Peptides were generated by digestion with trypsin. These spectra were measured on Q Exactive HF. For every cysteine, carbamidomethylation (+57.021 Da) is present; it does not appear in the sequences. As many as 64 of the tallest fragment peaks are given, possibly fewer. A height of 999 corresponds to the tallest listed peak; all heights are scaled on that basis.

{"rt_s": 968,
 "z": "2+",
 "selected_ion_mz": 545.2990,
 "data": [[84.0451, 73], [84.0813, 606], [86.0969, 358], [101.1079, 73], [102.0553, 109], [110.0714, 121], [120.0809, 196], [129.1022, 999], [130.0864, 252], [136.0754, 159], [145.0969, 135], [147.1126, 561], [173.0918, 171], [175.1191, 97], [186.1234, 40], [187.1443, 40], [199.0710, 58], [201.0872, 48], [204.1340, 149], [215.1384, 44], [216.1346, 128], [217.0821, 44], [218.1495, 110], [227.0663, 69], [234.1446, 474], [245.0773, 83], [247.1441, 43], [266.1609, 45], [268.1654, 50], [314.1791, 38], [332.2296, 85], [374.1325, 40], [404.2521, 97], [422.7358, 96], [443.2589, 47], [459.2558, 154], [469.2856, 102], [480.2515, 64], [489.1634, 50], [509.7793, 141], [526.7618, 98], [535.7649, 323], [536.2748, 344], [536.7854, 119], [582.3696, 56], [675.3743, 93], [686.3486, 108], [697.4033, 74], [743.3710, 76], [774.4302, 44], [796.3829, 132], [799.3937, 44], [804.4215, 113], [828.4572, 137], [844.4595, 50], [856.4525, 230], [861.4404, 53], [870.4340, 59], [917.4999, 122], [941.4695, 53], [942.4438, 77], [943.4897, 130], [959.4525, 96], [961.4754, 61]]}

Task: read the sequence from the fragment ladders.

Given a precursor m/z of 545.2990 and a charge of 2+, the neutral mass equals 1088.583 Da.

y ladder from the C-terminus, baseline water + proton = 19.018:
y1 147.1126: +128.0948 = K
y2 234.1446: +87.0320 = S
y4 404.2521: +170.1075 = a mass that would fit A + V, or G + L/I
y6 675.3743: +271.1222 = a mass that would fit D + R
y7 804.4215: +129.0472 = E
y8 917.4999: +113.0784 = L/I
Step from the last y ion to MH+: 172.09 = a mass that would fit A + T

Here is the b series, read from the N-terminus and starting from a proton (1.007):
b2 173.0918: +172.0845 = a mass that would fit A + T
b? 686.3486: +513.2568 = a stretch of undetermined residues
b? 743.3710: +57.0224 = G
b? 856.4525: +113.0815 = L/I
b? 943.4897: +87.0372 = S
MH+ less water exceeds the last b ion by 128.09, corresponding to K

These steps get as far as [172.0845]LE[271.1222]GLSK, leaving the gaps open. Leu and Ile weigh the same, so both are written L.

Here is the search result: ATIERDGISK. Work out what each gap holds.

AT weighs 172.085, for the gap of 172.0845.
RD weighs 271.128, for the gap of 271.1222.
Whole peptide: calculated 1088.583 Da, measured 1088.583.

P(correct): 0.99
Peak annotations: {"immonium E-H2O": 84.0451, "immonium K-NH3": 84.0813, "immonium L/I": 86.0969, "immonium K": 101.1079, "immonium E": 102.0553, "y1-H2O": 129.1022, "y1-NH3": 130.0864, "a2": 145.0969, "y1": 147.1126, "b2": 173.0918, "y2-H2O": 216.1346, "y2": 234.1446, "b3-H2O": 268.1654, "y4": 404.2521, "y8++": 459.2558, "y9++": 509.7793, "p-NH3++": 536.7854, "y6": 675.3743, "b6": 686.3486, "b7": 743.3710, "y7": 804.4215, "a8": 828.4572, "b8": 856.4525, "y8": 917.4999, "b9": 943.4897}